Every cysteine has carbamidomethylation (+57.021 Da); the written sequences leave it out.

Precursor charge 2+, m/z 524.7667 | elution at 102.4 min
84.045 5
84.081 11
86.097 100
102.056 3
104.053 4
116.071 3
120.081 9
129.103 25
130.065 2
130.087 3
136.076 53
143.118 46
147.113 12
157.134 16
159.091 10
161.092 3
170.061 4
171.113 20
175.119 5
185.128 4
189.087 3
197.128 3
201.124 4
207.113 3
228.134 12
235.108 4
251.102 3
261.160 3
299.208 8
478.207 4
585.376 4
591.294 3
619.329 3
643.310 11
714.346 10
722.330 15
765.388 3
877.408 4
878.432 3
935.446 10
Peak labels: 86.097 immonium L/I | 104.053 immonium M | 143.118 a2 | 171.113 b2 | 175.119 y1 | 228.134 b3 | 478.207 y4 | 591.294 y5 | 722.330 y6 | 878.432 y8 | 935.446 y9
Proposed peptides:
  IGGVMIMGDR - 0.99
Molecular formula: C43H77N13O13S2
Monoisotopic mass: 1047.5205 Da
Bonds covered: 7 of 9
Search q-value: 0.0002
Observed mass: 1047.519 Da
Stretches of unproven order: M7-D9

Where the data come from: The sample: organism: Thalassiosira pseudonana; strain: CCMP1335; material: whole cells; treatment: zinc added (no cobalt); time: log phase; medium: EDTA-buffered trace metal seawater medium. The enzyme used for digestion was trypsin. Data acquired on Q Exactive.